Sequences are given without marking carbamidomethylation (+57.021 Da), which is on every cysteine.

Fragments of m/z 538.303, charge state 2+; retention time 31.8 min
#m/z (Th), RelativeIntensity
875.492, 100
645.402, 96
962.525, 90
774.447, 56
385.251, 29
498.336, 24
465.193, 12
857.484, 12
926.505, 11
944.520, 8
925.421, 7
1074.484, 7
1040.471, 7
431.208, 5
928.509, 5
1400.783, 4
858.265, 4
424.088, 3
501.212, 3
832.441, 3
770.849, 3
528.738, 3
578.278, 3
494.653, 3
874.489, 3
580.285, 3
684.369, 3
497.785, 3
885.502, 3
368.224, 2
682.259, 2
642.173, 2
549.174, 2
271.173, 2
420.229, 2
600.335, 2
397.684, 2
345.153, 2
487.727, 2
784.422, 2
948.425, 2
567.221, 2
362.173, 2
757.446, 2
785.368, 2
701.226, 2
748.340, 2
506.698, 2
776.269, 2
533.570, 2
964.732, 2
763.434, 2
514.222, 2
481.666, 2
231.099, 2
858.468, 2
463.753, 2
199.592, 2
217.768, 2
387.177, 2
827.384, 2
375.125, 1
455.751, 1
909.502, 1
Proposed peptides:
1. ISTEFLPLR, probability 0.99
Modified residues: none; Explained intensity: 76%; Protein: SAC domain-containing protein (PDIGIT_LOCUS9223, A0A9W4UJP4); Species: Periconia digitata; Neutral mass: 1074.591 Da; Residues the ladder does not order: P7-R9
Identified fragments: y3+ = 385.251, y4+ = 498.336, y5+ = 645.402, y6+ = 774.447, y7+ = 875.492, y8+ = 962.525, b4+ = 431.208, b5+ = 578.278, y2-NH3+ = 271.173, y3-NH3+ = 368.224, y7-H2O+ = 857.484, y7-NH3+ = 858.468, y8-H2O+ = 944.520, internal-STEF = 465.193

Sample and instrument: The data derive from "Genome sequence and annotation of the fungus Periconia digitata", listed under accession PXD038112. The analysed material came from Periconia digitata. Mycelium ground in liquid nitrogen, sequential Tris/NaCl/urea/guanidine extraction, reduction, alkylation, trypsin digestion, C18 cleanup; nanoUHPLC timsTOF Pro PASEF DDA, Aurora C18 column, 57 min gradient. Experimental condition: strain: Y3 (CNCM I-4278); material: mycelium. enzyme=trypsin. The instrument used was timsTOF Pro.